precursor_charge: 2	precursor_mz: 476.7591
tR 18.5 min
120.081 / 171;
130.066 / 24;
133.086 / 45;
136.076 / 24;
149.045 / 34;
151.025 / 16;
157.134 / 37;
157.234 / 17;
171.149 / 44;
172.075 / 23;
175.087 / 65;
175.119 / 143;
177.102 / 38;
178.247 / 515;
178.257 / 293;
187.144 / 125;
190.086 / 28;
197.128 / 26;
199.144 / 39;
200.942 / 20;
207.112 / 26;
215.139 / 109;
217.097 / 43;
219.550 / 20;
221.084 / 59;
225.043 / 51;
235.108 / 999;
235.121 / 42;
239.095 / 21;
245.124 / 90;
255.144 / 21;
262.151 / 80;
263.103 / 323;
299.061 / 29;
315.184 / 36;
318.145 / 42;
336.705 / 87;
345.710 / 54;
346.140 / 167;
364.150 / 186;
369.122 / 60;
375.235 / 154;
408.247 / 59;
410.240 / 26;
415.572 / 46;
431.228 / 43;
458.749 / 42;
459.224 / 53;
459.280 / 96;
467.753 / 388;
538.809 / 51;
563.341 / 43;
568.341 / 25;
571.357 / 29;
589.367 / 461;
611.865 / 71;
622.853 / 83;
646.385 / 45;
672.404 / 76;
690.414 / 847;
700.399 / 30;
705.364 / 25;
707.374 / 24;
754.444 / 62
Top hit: DFTLTISR
Assignment confidence: 0.98
Formula: C42H69N11O14
Monoisotopic mass: 951.5025 Da
Error: +1.2 ppm
Matched intensity: 65%
Cleavages seen: 5 of 7
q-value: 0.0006
Neutral mass: 951.504 Da
Cleavage: one end was not made by the enzyme
Stretches of unproven order: D1-F2, L4-T5
Identified fragments:
120.081 / 171 imm. F;
130.066 / 24 ?;
133.086 / 45 ?;
136.076 / 24 ?;
149.045 / 34 ?;
151.025 / 16 ?;
157.134 / 37 ?;
157.234 / 17 ?;
171.149 / 44 ?;
172.075 / 23 ?;
175.087 / 65 ?;
175.119 / 143 y1;
177.102 / 38 ?;
178.247 / 515 ?;
178.257 / 293 ?;
187.144 / 125 TL-CO internal;
190.086 / 28 ?;
197.128 / 26 TL-H2O internal;
199.144 / 39 ?;
200.942 / 20 ?;
207.112 / 26 ?;
215.139 / 109 TL internal;
217.097 / 43 ?;
219.550 / 20 ?;
221.084 / 59 ?;
225.043 / 51 ?;
235.108 / 999 a2;
235.121 / 42 ?;
239.095 / 21 ?;
245.124 / 90 y2-NH3;
255.144 / 21 ?;
262.151 / 80 y2;
263.103 / 323 b2;
299.061 / 29 ?;
315.184 / 36 ?;
318.145 / 42 ?;
336.705 / 87 y6-H2O(2+);
345.710 / 54 y6(2+);
346.140 / 167 b3-H2O;
364.150 / 186 b3;
369.122 / 60 ?;
375.235 / 154 y3;
408.247 / 59 ?;
410.240 / 26 y7-H2O(2+);
415.572 / 46 ?;
431.228 / 43 ?;
458.749 / 42 ?;
459.224 / 53 b4-H2O;
459.280 / 96 ?;
467.753 / 388 prec-H2O(2+);
538.809 / 51 ?;
563.341 / 43 ?;
568.341 / 25 ?;
571.357 / 29 y5-H2O;
589.367 / 461 y5;
611.865 / 71 ?;
622.853 / 83 ?;
646.385 / 45 ?;
672.404 / 76 y6-H2O;
690.414 / 847 y6;
700.399 / 30 ?;
705.364 / 25 ?;
707.374 / 24 ?;
754.444 / 62 ?

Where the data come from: The sample was prepared from Homo sapiens. Site-specific N-glycosylation of plasma IgG was profiled in healthy controls and patients with chronic kidney disease (diabetic kidney disease, IgA nephropathy, membranous nephropathy) using intact N-glycopeptide analysis. A combined EThcD-sceHCD fragmentation method was compared with EThcD or sceHCD alone on pooled QC samples. Sample details: material: blood plasma IgG; clinical group: healthy control. Cleaved with trypsin. Instrument and fragmentation method: Orbitrap Fusion Lumos, HCD.